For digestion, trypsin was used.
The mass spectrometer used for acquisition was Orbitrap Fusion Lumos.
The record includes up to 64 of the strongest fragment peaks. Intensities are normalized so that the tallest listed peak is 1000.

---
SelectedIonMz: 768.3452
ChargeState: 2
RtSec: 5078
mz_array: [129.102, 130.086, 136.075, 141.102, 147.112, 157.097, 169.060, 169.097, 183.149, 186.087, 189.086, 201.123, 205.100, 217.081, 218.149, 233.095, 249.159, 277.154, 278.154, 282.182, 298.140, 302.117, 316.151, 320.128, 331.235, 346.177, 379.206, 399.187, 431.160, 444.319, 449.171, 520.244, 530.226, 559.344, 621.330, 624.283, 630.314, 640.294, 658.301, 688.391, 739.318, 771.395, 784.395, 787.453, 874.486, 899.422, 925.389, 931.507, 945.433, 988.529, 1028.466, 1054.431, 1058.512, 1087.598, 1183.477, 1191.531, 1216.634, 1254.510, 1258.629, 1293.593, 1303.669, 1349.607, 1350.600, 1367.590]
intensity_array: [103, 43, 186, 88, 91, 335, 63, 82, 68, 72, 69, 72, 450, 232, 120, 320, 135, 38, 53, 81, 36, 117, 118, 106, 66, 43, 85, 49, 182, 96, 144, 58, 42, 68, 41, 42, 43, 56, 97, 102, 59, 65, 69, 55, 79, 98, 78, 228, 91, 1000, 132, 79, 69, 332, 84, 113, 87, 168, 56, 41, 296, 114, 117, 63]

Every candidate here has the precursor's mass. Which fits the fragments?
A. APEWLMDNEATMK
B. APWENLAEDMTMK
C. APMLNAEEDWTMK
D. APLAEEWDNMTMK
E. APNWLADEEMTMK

D: APLAEEWDNMTMK. Matched fragment ions of the b and y series: 6 for A, 5 for B, 5 for C, 12 for D and 5 for E.

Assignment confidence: almost certain
Marked peaks: y1 = 147.112; y2 = 278.154; y3 = 379.206; y5 = 624.283; y6 = 739.318; y7 = 925.389; y8 = 1054.431; y9 = 1183.477; y10 = 1254.510; y11 = 1367.590; b2 = 169.097; b3 = 282.182; y1-H2O = 129.102; y1-NH3 = 130.086; a2 = 141.102
Likely interfering peptide: TMSEVGGSVEDLIAK [z=2] - y2 = 218.149; b2 = 233.095; b3 = 320.128; y3 = 331.235; y4 = 444.319; b4 = 449.171; y5 = 559.344; y6 = 688.391; y7 = 787.453; y8 = 874.486; y9 = 931.507; y10 = 988.529; y11 = 1087.598; y12 = 1216.634; y13 = 1303.669